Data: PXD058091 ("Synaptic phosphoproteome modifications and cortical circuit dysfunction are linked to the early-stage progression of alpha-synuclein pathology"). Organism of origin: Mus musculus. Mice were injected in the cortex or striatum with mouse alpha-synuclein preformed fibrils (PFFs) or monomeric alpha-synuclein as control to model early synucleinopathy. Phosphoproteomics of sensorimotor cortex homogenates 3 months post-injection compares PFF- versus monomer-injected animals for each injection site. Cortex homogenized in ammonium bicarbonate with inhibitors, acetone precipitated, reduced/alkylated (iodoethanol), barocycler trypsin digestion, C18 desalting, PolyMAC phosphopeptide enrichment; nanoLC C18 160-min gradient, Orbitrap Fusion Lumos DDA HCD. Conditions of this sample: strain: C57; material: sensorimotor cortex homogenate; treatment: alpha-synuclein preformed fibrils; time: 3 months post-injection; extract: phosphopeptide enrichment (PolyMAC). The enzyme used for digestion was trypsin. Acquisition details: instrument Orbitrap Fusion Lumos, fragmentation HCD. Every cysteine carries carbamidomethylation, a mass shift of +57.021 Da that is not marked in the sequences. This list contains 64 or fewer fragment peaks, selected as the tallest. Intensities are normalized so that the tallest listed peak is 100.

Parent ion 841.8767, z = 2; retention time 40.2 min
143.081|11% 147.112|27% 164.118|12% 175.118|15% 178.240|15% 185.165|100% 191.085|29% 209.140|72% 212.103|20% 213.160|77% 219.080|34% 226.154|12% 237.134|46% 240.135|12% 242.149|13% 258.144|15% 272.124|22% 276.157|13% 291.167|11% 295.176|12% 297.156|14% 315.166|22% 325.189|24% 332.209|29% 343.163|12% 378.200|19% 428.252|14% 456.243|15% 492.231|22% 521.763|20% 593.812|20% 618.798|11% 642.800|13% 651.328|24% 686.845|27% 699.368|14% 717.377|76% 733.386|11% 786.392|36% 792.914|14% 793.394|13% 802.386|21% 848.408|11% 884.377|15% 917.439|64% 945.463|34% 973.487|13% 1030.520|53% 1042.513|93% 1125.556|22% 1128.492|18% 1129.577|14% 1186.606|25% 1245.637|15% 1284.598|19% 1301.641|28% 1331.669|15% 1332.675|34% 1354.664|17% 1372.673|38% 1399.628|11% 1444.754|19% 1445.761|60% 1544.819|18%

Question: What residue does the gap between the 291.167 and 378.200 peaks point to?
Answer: The peaks are 87.033 apart, matching serine (S) with residue mass 87.032.

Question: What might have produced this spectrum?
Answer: SMLQT[Phospho]PPDQNLSGSK (confidence 99%)

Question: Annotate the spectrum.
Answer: y1+ 147.112, a2+ 191.085, b2+ 219.080, y3+ 291.167, y4+ 378.200, y10++ 521.763, y7+ 733.386, y8+ 848.408, y9+ 945.463, y10+ 1042.513, y11-H3PO4+ 1125.556